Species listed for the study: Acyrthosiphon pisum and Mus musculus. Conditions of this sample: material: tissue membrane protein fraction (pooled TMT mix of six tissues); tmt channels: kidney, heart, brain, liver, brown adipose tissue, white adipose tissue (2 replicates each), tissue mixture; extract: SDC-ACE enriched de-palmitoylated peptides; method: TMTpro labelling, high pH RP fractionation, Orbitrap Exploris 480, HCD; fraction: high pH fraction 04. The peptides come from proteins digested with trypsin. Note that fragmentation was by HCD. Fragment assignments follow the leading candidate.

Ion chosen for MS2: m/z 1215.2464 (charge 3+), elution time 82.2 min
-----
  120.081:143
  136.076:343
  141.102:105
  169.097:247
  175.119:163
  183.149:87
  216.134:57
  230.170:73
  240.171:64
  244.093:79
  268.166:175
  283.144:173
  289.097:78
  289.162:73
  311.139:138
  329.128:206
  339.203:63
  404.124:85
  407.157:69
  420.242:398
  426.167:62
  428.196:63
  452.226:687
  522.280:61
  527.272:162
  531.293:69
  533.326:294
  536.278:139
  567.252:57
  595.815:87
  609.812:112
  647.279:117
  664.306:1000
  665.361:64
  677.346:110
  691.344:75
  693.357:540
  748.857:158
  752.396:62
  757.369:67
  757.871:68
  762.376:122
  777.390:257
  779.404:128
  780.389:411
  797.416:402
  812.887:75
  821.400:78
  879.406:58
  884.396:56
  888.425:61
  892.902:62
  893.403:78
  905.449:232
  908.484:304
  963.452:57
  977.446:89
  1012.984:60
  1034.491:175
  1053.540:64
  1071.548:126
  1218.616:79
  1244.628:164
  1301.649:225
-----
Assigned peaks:
m/z 120.081: imm F
m/z 136.076: imm Y
m/z 141.102: PA-CO internal
m/z 169.097: PA internal
m/z 175.119: y1
m/z 244.093: DQ internal
m/z 268.166: PAV internal
m/z 283.144: YF-CO internal
m/z 289.097: QC[Carbamidomethyl] internal
m/z 289.162: y2
m/z 311.139: YF internal
m/z 329.128: C[Carbamidomethyl]PA internal
m/z 339.203: QLP internal
m/z 404.124: DQC[Carbamidomethyl] internal
m/z 407.157: YDQ internal
m/z 426.167: FYD internal
m/z 428.196: C[Carbamidomethyl]PAV internal
m/z 452.226: y3
m/z 527.272: b6-H2O++
m/z 536.278: b6++
m/z 567.252: y4
m/z 609.812: b7++
m/z 647.279: y5-NH3
m/z 664.306: y5
m/z 691.344: b8++
m/z 748.857: b9++
m/z 777.390: y6
m/z 812.887: b10++
m/z 884.396: b11-NH3++
m/z 888.425: y7-NH3
m/z 892.902: b11++
m/z 893.403: b11++ M+1
m/z 905.449: y7
m/z 908.484: b5
m/z 1034.491: y8
m/z 1053.540: b6-H2O
m/z 1071.548: b6
m/z 1218.616: b7
m/z 1244.628: y10
m/z 1301.649: y11
Best candidate: DIC[Carbamidomethyl]SK[TMTpro]YFYDQC[Carbamidomethyl]PAVAGYGPIEQLPDYNR
P(correct): 0.99
Modifications: carbamidomethylation on C3, a TMTpro tag on K5 and carbamidomethylation on C11
Molecular formula: C157[13C]7H240N38[15N]2O50S2
Bonds covered: 17 of 27
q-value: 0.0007
Protein: Cytochrome b-c1 complex subunit 1, mitochondrial (Uqcrc1, Q9CZ13)
Location: 443-470
Organism: Mus musculus